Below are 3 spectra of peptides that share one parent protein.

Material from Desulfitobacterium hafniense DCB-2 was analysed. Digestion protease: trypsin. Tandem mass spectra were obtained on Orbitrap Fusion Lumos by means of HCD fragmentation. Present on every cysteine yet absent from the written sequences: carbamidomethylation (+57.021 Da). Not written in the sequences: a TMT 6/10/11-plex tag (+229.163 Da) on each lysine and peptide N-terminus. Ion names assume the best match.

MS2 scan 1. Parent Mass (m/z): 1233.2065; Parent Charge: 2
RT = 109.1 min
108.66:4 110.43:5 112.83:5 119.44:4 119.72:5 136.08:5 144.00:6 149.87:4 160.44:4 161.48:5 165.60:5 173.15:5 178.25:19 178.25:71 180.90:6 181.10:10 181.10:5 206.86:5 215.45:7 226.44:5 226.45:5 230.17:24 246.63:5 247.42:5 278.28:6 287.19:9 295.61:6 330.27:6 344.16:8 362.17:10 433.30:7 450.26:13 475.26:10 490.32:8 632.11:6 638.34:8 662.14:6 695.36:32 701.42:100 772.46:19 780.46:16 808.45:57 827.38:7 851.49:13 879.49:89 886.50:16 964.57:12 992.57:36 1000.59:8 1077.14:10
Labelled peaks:
y2 +GK	433.30
y3 +G	490.32
y6 +PGG	701.42
y7 +A	772.46
y8 +N	886.50
b1 +G	287.19
b2 +Y	450.26
b4 +TS	638.34
b5 +G	695.36
b6 +L	808.45
b7 +A	879.49
b8 +I	992.57
a6	780.46
a7	851.49
a8	964.57
PTY-H2O internal	344.16
PTY internal	362.17
IPTY internal	475.26
Imm-Y	136.08
intact tag	230.17
Best match: GYTSGLAIPTYIINAPGGGGK [0.99]

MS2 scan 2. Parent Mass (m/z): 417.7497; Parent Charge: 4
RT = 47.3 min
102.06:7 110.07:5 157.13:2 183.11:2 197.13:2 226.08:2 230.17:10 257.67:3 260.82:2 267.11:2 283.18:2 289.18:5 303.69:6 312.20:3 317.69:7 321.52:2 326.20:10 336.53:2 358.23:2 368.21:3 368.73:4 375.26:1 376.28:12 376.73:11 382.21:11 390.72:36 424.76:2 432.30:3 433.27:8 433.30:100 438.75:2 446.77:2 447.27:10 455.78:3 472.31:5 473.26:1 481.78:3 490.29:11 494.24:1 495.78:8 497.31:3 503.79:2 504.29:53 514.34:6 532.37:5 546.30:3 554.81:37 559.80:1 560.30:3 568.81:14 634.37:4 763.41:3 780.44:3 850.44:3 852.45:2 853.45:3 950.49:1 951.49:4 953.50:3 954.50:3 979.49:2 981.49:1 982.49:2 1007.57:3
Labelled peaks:
y1 +K	376.28
y2 +G	433.30
y3 +V	532.37
b1 +Q	358.23
b2 +R	514.34
b2(2+)	257.67
b3(2+) +H	326.20
b4 +E	780.44
b4(2+)	390.72
b4(3+)	260.82
b5(2+) +I	447.27
b6 +N	1007.57
b6(2+)	504.29
b6(3+)	336.53
b7(2+) +E	568.81
b2-NH3	497.31
b3-NH3	634.37
b3-NH3(2+)	317.69
b4-NH3	763.41
b4-NH3(2+)	382.21
b5-NH3(2+)	438.75
b6-NH3(2+)	495.78
b7-H2O(2+)	559.80
b7-NH3(2+)	560.30
HE internal	267.11
HEIN internal	494.24
Imm-E	102.06
Imm-H	110.07
intact tag	230.17
Best match: QRHEINEVGK [0.99]

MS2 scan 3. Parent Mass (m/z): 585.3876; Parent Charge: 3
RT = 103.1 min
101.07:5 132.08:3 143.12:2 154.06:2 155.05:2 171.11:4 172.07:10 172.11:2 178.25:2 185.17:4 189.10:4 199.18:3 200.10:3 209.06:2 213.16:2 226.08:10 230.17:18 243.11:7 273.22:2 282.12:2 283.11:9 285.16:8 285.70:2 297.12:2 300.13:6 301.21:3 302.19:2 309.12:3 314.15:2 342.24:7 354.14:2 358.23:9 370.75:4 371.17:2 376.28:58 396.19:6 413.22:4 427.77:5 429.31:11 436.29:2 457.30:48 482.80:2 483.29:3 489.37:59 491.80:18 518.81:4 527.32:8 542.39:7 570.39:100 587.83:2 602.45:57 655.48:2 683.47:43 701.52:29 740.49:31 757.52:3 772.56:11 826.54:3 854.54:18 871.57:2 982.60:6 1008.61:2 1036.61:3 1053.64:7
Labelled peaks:
y1 +K	376.28
y2 +L	489.37
y3 +L	602.45
y4 +V	701.52
y5 +A	772.56
b1 +A	301.21
b2 +G	358.23
b3 +V	457.30
b4 +I	570.39
b5 +L	683.47
b6 +G	740.49
b7 +N	854.54
b8 +Q	982.60
b9 +A	1053.64
b9-NH3	1036.61
a1	273.22
a3	429.31
a4	542.39
a5	655.48
a7	826.54
LG-CO internal	143.12
LG internal	171.11
GN internal	172.07
QA-CO internal	172.11
VI-CO internal	185.17
QA internal	200.10
VI internal	213.16
NQ internal	243.11
LGN internal	285.16
GNQ internal	300.13
NQA internal	314.15
GNQA internal	371.17
LGNQ internal	413.22
Imm-Q	101.07
intact tag	230.17
Best match: AGVILGNQAVLLK [0.99]

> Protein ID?
Lysine 2,3-aminomutase YodO family protein (Dhaf_1337, B8G275).

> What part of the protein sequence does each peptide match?
QRHEINEVGK (90-99), AGVILGNQAVLLK (296-308), GYTSGLAIPTYIINAPGGGGK (362-382).

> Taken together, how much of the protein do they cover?
44 of 413 residues (11%).